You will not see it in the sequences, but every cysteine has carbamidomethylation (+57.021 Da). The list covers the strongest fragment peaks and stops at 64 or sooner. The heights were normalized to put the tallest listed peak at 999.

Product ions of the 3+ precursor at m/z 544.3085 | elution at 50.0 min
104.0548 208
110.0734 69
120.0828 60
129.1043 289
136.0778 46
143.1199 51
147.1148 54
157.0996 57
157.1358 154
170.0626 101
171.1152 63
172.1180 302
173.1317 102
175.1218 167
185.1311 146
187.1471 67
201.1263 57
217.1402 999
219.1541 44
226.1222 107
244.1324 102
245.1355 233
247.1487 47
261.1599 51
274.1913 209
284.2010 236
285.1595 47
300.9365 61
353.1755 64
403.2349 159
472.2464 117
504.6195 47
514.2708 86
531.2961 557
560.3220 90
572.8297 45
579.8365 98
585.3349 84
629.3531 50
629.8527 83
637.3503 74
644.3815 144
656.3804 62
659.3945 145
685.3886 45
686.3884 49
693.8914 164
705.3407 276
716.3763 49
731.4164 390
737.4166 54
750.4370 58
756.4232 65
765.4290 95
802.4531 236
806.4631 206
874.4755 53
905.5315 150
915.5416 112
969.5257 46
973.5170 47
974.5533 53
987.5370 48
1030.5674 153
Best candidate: MILDKDLASIQEVR
Certainty: 0.99
Other contenders: none
Mods: none
Theoretical neutral mass: 1629.8760 Da
Mass error: +17.0 ppm
Residues the ladder does not order: none
Peaks accounted for: 175.1218 y1; 274.1913 y2; 403.2349 y3; 531.2961 y4; 644.3815 y5; 731.4164 y6; 802.4531 y7; 915.5416 y8; 1030.5674 y9; 579.8365 y10++; 637.3503 y11++; 693.8914 y12++; 750.4370 y13++; 245.1355 b2; 716.3763 b6; 987.5370 b9; 514.2708 y4-NH3; 969.5257 b9-H2O; 217.1402 a2; 157.1358 internal LA-CO; 173.1317 internal SI-CO; 185.1311 internal LA; 201.1263 internal SI; 244.1324 internal DK; 472.2464 internal LDKD; 104.0548 Imm-M

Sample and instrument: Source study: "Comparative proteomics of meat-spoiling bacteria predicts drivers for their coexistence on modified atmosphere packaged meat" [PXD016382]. Recorded for this sample: material: bacterial cells; medium: meat simulation medium; time: exponential growth phase. The digestion used trypsin. Tandem mass spectra were obtained on Q Exactive HF-X by means of HCD fragmentation.